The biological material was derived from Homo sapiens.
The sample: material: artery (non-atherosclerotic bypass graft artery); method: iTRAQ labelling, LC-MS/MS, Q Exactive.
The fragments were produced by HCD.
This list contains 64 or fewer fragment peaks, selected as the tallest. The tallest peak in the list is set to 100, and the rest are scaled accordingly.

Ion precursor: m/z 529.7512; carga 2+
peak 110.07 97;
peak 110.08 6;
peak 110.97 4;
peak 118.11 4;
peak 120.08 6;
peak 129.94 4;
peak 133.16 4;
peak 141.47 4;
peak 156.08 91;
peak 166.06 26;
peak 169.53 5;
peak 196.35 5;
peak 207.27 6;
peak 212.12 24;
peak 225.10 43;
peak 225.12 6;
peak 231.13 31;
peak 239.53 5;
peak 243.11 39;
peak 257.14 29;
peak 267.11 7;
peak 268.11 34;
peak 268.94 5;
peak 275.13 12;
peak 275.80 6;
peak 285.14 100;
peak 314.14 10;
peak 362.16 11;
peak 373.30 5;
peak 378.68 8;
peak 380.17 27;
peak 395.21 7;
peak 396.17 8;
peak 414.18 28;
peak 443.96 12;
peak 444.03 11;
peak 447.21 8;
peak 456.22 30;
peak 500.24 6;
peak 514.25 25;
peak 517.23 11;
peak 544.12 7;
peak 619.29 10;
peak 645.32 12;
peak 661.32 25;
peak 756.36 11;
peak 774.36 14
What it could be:
#1 FHEKHHSH (confident, 99%)
Theoretical neutral mass: 1057.4842 Da
Matched intensity: 70%
Backbone bonds with an ion: 7 of 7
Explained peaks: 156.08 -> y1, 243.11 -> y2, 380.17 -> y3, 517.23 -> y4, 645.32 -> y5, 774.36 -> y6, 456.22 -> y7++, 285.14 -> b2, 414.18 -> b3, 225.10 -> y2-H2O, 362.16 -> y3-H2O, 756.36 -> y6-H2O, 378.68 -> y6-H2O++, 447.21 -> y7-H2O++, 396.17 -> b3-H2O, 661.32 -> b5-H2O, 257.14 -> a2, 267.11 -> int HE, 275.13 -> int HH, 395.21 -> int HEK, 110.07 -> imm. H, 120.08 -> imm. F